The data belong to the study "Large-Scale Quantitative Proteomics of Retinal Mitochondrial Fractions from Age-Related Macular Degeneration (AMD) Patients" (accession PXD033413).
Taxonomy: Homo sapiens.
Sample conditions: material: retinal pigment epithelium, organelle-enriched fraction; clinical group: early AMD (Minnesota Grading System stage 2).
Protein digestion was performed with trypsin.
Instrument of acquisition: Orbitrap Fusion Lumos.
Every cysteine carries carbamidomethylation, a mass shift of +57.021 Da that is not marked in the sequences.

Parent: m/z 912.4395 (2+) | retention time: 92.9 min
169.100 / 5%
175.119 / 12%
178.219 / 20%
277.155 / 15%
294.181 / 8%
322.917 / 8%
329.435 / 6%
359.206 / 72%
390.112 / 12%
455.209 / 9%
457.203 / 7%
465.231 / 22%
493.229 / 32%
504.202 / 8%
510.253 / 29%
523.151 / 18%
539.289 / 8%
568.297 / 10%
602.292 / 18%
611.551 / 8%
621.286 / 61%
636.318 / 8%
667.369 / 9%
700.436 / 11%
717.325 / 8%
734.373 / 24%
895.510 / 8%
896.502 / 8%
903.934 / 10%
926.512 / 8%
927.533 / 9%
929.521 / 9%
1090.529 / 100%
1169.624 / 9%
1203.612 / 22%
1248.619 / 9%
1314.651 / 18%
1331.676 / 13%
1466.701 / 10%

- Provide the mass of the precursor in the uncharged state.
  (m/z − 1.00728) × 2 = 1822.864 Da.

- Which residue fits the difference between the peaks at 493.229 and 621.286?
  Delta = 128.057; match: glutamine (Q) (residue mass 128.059).

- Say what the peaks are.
  175.12 y1 +R | 359.21 y3 +PS | 602.29 y5 +QD | 717.33 y6 +D | 1090.53 y9 +PIY | 1203.61 y10 +L | 1331.68 y11 +Q | 493.23 b4 | 621.29 b5 +Q | 734.37 b6 +L | 457.20 y4-NH3 | 1314.65 y11-NH3 | 926.51 b8-H2O | 465.23 a4 | 903.93 prec-NH3++ | 510.25 internal-LMHQ

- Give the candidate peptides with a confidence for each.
  [-17.0265]-QLMHQLPIYDQDPSR [confident]

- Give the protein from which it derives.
  LIM and cysteine-rich domains protein 1 (LMCD1, Q9NZU5), residues 156 to 170.

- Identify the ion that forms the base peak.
  Peak at m/z 1090.529, assigned y9: the last 9 residues (PIYDQDPSR), charge 1+.

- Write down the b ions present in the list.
  b4, b5 and b6.